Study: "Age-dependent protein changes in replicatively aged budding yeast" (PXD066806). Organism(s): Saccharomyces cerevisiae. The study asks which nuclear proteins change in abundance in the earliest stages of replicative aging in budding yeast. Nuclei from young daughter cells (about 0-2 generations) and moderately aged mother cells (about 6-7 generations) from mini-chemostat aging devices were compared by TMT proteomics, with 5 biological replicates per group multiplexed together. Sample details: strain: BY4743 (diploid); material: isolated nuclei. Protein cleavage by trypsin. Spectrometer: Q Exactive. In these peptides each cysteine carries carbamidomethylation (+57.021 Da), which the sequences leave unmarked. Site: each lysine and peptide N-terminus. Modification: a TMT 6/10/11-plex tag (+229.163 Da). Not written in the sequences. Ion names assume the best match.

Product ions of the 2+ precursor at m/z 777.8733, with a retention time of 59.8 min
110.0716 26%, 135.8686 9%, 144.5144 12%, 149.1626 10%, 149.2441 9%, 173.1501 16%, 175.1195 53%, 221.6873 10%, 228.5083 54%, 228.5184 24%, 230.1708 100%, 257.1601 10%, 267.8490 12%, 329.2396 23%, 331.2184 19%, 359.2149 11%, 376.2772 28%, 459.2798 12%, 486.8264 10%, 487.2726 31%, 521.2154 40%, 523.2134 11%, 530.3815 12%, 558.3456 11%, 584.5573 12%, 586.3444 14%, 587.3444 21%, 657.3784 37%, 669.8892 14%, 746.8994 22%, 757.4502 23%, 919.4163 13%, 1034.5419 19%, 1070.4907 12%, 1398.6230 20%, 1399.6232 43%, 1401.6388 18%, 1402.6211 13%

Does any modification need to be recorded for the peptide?
No, none to report.

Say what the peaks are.
mz,ion
175.1195,y1 +R
521.2154,y4 +CGE
359.2149,b1 +E
487.2726,b2 +Q
586.3444,b3 +V
657.3784,b4 +A
1034.5419,b7 +VYD
331.2184,a1
459.2798,a2
558.3456,a3
230.1708,cleaved tag

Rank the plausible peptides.
EQVAVYDCGER, probability 0.99